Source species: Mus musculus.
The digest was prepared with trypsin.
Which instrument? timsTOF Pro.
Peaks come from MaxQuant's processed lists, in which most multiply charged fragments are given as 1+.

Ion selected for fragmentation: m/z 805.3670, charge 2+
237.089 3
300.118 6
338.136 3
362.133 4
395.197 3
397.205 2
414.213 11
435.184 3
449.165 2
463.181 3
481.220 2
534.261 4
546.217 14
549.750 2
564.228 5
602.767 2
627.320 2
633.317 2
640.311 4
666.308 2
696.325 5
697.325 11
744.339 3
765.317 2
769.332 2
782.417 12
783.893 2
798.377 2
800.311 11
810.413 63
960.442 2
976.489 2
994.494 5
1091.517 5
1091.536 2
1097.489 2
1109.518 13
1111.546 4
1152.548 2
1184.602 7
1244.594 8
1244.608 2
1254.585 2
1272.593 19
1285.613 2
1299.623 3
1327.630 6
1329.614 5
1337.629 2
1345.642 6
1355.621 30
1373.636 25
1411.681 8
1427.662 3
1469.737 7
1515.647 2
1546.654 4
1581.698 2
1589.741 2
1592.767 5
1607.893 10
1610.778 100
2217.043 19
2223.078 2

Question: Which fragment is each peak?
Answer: 237.089 (y2); 300.118 (PSD internal); 338.136 (y3); 397.205 (PEGL internal); 414.213 (b3); 463.181 (PSDY internal); 564.228 (PSDYT internal); 640.311 (b5); 697.325 (b6); 782.417 (a7); 800.311 (y7); 810.413 (b7); 976.489 (b9-H2O); 994.494 (b9); 1091.517 (b10-H2O); 1109.518 (b10); 1244.594 (a11); 1254.585 (b11-H2O); 1272.593 (b11); 1345.642 (a12); 1355.621 (b12-H2O); 1373.636 (b12)

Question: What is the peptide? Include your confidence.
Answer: YLHPEGLPSDYTMS
Est. probability: 99%
Other contenders: none

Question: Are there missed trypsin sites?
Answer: Count: 0.

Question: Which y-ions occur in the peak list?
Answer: y2, y3 and y7.

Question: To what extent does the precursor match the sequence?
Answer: The calculated m/z is 805.3638, so the error is +4.0 ppm.

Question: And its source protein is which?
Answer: Collagen alpha-1(XIV) chain (Col14a1, Q80X19), residues 1277 to 1290.